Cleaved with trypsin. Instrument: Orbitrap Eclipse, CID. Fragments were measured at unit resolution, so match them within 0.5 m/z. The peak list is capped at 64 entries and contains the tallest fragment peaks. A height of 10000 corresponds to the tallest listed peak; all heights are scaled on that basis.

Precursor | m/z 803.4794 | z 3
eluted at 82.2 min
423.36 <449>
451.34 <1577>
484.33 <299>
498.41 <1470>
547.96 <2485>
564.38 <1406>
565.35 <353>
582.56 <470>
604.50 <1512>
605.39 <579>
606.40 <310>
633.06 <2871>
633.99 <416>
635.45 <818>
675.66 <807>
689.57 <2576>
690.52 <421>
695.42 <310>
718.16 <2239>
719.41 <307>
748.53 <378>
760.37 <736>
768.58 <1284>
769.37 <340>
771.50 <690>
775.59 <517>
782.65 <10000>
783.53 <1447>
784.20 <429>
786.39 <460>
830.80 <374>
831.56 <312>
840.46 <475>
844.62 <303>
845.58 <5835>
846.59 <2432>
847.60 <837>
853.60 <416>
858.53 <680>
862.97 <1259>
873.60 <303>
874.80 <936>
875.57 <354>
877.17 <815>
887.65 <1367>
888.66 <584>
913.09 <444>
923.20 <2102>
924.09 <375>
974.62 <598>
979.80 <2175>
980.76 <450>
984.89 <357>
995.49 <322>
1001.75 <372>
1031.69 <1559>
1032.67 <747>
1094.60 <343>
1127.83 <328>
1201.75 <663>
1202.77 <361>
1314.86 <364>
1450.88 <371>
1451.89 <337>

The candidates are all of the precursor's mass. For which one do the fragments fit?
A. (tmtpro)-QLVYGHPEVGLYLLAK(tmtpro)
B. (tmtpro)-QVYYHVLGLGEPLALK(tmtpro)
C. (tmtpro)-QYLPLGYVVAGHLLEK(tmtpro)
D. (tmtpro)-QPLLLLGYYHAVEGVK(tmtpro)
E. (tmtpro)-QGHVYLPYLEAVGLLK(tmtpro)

B. b and y ions matched: 6 for A, 26 for B, 4 for C, 3 for D and 5 for E.

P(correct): 99%
Ion assignments: y5++ = 423.36, y1+ = 451.34, b5++ = 498.41, b6++ = 547.96, y2+ = 564.38, y2+ 13C = 565.35, b7++ = 604.50, b8++ = 633.06, y3+ = 635.45, b9++ = 689.57, b3+ = 695.42, b10++ = 718.16, y4+ = 748.53, b11++ = 782.65, b4-H2O+ = 840.46, y5+ = 845.58, y5+ 13C = 846.59, b4+ = 858.53, b13++ = 887.65, b14++ = 923.20, y6+ = 974.62, b15++ or y15-H2O++ = 979.80, b5+ = 995.49, y7+ = 1031.69, y7+ 13C = 1032.67, b6+ = 1094.60, y9+ = 1201.75, y9+ 13C = 1202.77, y10+ = 1314.86